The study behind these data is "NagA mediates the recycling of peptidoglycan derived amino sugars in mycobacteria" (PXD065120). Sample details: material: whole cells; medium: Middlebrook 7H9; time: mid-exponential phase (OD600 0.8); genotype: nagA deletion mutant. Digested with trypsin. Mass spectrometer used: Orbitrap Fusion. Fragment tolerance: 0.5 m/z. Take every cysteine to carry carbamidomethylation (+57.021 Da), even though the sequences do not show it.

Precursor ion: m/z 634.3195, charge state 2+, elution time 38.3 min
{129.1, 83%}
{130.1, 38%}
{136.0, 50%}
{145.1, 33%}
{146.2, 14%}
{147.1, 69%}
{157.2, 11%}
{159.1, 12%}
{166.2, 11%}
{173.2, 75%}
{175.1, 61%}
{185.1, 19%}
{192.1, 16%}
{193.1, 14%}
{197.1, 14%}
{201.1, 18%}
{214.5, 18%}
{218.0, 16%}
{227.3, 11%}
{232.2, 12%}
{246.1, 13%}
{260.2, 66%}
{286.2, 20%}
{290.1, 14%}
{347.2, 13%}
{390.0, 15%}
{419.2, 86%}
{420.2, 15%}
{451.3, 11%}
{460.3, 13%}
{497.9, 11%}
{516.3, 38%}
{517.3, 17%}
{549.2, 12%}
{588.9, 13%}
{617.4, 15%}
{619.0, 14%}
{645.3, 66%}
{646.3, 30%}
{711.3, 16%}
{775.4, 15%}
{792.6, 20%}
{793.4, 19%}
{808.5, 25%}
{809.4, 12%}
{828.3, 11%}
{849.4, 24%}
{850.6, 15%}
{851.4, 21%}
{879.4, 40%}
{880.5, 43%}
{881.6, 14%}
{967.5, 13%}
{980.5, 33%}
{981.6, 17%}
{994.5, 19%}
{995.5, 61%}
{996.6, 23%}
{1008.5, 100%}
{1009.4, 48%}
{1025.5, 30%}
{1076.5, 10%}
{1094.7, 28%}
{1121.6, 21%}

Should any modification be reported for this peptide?
The answer is no.

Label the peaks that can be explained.
147.1: y1 +K, 260.2: y2 +L, 460.3: y4 +AE, 849.4: y7 +PEY, 419.2: b3 +RFD, 516.3: b4 +P, 645.3: b5 +E, 808.5: b6 +Y, 879.4: b7 +A, 1008.5: b8 +E, 1121.6: b9 +L, 286.2: b2-H2O, 129.1: a1, 617.4: a5, 851.4: a7, 136.0: immonium Y, 420.2: b3 M+1, 517.3: b4 M+1, 646.3: b5 M+1, 809.4: b6 M+1, 1009.4: b8 M+1

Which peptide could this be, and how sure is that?
RFDPEYAELK (0.99)